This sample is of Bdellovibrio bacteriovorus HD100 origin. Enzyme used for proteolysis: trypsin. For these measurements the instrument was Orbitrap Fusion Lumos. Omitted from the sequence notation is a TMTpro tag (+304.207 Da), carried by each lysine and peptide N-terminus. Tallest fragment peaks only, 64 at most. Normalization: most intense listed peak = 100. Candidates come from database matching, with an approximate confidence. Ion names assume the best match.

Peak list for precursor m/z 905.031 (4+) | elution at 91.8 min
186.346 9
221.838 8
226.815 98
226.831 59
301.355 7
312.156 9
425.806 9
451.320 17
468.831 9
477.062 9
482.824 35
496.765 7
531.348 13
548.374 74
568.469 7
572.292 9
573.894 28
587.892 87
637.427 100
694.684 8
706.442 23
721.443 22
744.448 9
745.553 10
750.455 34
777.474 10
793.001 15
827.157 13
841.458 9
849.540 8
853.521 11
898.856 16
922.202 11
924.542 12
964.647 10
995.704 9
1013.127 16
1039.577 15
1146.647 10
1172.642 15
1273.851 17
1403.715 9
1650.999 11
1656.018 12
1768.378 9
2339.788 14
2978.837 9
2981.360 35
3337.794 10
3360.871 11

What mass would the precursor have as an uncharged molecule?
3616.095 Da, where the mass equals 4 times (m/z − 1.00728).

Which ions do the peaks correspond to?
451.320 y1 +K, 548.374 y2 +P, 706.442 y4 +GT, 853.521 y5 +F, 924.542 y6 +A, 1039.577 y7 +D, 1172.642 y19(2+), 425.806 b2(2+) +KI, 964.647 b3 +N, 482.824 b3(2+), 531.348 b4(2+) +P, 587.892 b5(2+) +L, 1273.851 b6 +V, 637.427 b6(2+), 793.001 b9(2+) +PVD, 849.540 b10(2+) +L, 1013.127 b13(2+) +VID, 721.443 b14(3+) +H, 750.455 b15(3+) +S, 827.157 b17(3+) +VM, 922.202 b20(3+) +VDA, 312.156 PVD internal

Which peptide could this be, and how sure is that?
KINPLVPVDLVIDHSVMVDAFGTPK, probability 0.99

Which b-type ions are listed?
b2, b3, b4, b5, b6, b9, b10, b13, b14, b15, b17 and b20.

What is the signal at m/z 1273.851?
m/z 1273.851 is assigned as b6, that is, the first 6 residues (KINPLV), charge 1+.